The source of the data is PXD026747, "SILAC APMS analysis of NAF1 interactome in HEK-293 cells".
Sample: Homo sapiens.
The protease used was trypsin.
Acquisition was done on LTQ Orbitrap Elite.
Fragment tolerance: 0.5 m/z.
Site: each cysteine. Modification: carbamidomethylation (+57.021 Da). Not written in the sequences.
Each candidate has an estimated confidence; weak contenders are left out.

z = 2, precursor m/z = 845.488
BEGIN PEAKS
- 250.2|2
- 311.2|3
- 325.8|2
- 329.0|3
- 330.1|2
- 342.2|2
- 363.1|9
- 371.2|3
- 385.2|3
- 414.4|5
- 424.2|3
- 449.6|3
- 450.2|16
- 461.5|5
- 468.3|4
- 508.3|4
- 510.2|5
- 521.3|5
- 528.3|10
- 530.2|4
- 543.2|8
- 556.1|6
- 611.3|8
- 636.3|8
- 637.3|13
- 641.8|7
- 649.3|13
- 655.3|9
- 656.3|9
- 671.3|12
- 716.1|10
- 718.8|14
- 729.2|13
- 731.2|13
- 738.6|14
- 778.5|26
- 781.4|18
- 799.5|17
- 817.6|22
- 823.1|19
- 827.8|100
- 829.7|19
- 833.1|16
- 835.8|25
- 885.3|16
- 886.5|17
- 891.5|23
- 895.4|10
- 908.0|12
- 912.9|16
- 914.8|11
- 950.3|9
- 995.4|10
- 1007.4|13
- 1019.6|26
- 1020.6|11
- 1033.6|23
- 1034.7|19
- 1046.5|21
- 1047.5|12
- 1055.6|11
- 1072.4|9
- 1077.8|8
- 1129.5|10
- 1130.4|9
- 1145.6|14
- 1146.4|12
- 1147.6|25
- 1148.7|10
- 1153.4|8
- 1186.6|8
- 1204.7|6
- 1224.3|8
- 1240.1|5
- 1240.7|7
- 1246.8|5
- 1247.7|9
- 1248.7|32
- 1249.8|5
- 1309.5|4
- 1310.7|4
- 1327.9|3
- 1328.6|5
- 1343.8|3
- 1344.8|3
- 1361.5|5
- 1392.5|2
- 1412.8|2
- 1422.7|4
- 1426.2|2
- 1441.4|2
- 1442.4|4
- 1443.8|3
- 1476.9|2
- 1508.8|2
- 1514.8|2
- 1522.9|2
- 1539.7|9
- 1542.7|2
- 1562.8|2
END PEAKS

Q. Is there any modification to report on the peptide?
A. Yes, the peptide has a SILAC label on K15.

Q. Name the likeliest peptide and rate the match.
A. ITNLTQQLEQASIVK[Label:2H(4)] 0.99

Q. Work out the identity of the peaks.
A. 250.2 y2, 363.1 y3, 450.2 y4, 521.3 y5, 649.3 y6, 778.5 y7, 891.5 y8, 1019.6 y9, 1147.6 y10, 1248.7 y11, 738.6 y13^2, 329.0 b3, 543.2 b5, 671.3 b6, 799.5 b7, 1240.7 b11, 1327.9 b12, 1539.7 b14, 1343.8 y12-H2O, 311.2 b3-H2O, 424.2 b4-H2O, 781.4 b7-H2O, 895.4 b8-NH3, 1310.7 b12-NH3, 1422.7 b13-H2O, 1522.9 b14-NH3, 414.4 a4, 1412.8 a13, 1020.6 y9 13C, 1148.7 y10 13C, 1249.8 y11 13C

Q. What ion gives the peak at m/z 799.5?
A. Peak m/z 799.5 -> b7: the first 7 residues (ITNLTQQ), charge 1+.

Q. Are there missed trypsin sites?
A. Zero missed sites.

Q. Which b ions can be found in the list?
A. b3, b5, b6, b7, b11, b12 and b14.

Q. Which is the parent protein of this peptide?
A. Desmoplakin (DSP, P15924), residues 1612 to 1626.